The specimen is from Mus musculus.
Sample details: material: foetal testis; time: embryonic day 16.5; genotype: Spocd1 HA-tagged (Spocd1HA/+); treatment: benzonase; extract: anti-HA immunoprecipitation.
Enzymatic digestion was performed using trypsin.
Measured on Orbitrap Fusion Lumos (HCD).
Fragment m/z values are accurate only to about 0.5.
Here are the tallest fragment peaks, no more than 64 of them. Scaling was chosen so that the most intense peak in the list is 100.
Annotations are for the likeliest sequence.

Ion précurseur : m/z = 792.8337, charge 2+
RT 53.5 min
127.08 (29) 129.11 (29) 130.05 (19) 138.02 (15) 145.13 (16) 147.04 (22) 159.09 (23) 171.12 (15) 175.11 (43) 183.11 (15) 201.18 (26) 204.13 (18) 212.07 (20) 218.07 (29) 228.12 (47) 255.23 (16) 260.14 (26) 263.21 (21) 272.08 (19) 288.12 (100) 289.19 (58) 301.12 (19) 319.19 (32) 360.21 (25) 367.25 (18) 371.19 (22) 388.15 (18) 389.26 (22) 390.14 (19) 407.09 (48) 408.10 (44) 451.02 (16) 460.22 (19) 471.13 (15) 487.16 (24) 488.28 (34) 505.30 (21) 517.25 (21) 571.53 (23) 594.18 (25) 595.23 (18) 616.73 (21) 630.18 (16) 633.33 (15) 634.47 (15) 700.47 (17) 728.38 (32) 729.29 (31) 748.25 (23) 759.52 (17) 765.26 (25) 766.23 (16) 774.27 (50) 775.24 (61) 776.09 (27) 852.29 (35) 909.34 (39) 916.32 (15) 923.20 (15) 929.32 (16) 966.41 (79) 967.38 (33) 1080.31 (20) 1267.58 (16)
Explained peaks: 175.11 = y1 +R; 289.19 = y2 +N; 360.21 = y3 +A; 488.28 = y4 +Q; 765.26 = y6 +NY; 852.29 = y7 +S; 909.34 = y8 +G; 966.41 = y9 +G; 218.07 = b2 +GC[Carbamidomethyl]; 319.19 = b3 +T; 505.30 = b4 +W; 633.33 = y5-H2O; 301.12 = b3-H2O; 487.16 = b4-H2O; 916.32 = b9-H2O; 1080.31 = b10-NH3 or y10; 159.09 = imm. W; 766.23 = y6 13C; 967.38 = y9 13C
Proposed sequence: GC[Carbamidomethyl]TWNGGSNYQANR
Certainty: confident
Mods: carbamidomethylation on C2
Chemical formula: C64H93N23O23S
Source protein: Serine/threonine-protein kinase RIO1 (Riok1, Q922Q2)
Location: 81-94
Neutral mass: 1583.653 Da
Residues whose order the peaks leave open: G1-C2, N9-Y10